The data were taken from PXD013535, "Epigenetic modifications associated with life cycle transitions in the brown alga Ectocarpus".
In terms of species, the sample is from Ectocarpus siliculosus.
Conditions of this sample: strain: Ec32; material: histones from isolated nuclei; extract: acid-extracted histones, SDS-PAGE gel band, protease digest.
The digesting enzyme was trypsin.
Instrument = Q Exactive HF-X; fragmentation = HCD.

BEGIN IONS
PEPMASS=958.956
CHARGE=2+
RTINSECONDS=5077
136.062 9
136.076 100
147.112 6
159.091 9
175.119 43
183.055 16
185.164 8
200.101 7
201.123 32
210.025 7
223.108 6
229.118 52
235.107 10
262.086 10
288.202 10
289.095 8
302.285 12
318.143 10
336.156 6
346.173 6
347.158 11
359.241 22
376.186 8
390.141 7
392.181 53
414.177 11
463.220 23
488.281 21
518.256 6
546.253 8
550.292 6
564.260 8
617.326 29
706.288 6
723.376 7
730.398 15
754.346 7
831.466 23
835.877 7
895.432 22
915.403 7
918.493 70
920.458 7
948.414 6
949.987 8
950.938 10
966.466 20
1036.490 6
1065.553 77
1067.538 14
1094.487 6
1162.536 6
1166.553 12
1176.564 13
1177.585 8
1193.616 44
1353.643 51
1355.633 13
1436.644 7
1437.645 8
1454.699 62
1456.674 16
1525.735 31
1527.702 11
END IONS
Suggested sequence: DLYATC[Carbamidomethyl]QFSTLEEAIR, confident, 99%
Modifications: carbamidomethylation on C6 | Formula: C83H129N21O29S | Monoisotopic mass: 1915.8986 Da | Bond coverage: 14 of 15 | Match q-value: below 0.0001 | From protein: HTH La-type RNA-binding domain-containing protein (Esi_0260_0032, D7FTW6) | Position in protein: 245-260 | Species: Ectocarpus siliculosus | Precursor neutral mass: 1915.897 Da | Order not shown by the fragments: D1-L2
Identified fragments: 175.119 (y1), 288.202 (y2), 359.241 (y3), 488.281 (y4), 617.326 (y5), 730.398 (y6), 831.466 (y7), 918.493 (y8), 1065.553 (y9), 1193.616 (y10), 1353.643 (y11), 1454.699 (y12), 1525.735 (y13), 229.118 (b2), 392.181 (b3), 463.220 (b4), 564.260 (b5), 1437.645 (y12-NH3), 546.253 (b5-H2O), 706.288 (b6-H2O), 201.123 (a2), 235.107 (int(YA)), 262.086 (int(TC[Carbamidomethyl])), 289.095 (int(C[Carbamidomethyl]Q)), 318.143 (int(YAT-H2O)), 336.156 (int(YAT)), 136.076 (Y immonium)